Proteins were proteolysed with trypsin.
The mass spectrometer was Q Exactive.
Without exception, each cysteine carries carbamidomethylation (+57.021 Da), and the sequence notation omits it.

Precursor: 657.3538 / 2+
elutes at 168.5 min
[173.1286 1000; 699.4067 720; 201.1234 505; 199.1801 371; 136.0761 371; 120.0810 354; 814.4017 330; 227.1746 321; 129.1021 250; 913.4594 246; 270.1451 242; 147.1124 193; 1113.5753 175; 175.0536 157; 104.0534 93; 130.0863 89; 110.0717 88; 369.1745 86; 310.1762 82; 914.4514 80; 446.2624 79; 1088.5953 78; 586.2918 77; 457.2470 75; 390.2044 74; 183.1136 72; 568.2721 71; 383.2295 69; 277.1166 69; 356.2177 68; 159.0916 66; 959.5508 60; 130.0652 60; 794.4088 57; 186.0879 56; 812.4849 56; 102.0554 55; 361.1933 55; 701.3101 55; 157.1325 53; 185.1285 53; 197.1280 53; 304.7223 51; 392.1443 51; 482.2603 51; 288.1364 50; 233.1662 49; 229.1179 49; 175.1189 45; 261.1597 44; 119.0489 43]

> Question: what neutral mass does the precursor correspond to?
Take the m/z, subtract 1.00728, multiply what remains by 2, and you get 1312.693 Da.

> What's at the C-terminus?
Lysine, K.

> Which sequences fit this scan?
SLSLVLDEFYK (0.99)

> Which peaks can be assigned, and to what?
Imm-E: 102.06
Imm-F: 120.08
y1-H2O: 129.10
y1-NH3: 130.09
Imm-Y: 136.08
y1: 147.11
a2: 173.13
b2-H2O: 183.11
b2: 201.12
internal LD: 229.12
b3-H2O: 270.15
internal EF: 277.12
y2: 310.18
b4-H2O: 383.23
internal DEF: 392.14
y3: 457.25
y4-H2O: 568.27
y4: 586.29
y5: 701.31
y6: 814.40
y7: 913.46
y9: 1113.58